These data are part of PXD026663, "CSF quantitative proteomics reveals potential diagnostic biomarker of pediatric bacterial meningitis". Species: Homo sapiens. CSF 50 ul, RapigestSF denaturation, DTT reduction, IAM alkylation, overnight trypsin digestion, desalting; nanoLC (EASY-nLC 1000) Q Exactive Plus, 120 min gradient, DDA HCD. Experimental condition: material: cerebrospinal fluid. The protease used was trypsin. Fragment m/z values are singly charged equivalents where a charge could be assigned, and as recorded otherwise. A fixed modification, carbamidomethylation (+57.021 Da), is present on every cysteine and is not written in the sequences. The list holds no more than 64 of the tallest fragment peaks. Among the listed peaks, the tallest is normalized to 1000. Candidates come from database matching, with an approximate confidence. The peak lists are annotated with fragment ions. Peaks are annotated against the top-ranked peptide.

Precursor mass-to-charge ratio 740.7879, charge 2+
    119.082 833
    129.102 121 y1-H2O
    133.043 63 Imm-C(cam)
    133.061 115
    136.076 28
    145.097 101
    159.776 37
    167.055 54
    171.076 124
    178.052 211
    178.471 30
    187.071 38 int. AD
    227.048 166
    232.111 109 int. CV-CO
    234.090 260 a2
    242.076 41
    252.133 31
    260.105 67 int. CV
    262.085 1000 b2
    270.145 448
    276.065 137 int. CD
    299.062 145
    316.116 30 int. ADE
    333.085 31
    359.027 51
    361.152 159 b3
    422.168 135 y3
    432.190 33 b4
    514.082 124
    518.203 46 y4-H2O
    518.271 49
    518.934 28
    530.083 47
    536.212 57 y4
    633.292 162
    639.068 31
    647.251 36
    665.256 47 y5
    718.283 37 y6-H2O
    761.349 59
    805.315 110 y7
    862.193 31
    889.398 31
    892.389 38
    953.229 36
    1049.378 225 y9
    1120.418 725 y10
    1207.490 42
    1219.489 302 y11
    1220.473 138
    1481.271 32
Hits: {"TCVADES(-h2o)AENCDK": "uncertain, 40%", "TCVADESAE(-h2o)NCDK": "outside chance, 25%", "TCVAD(-h2o)ESAENCDK": "outside chance, 10%"}
The fragments leave the site open.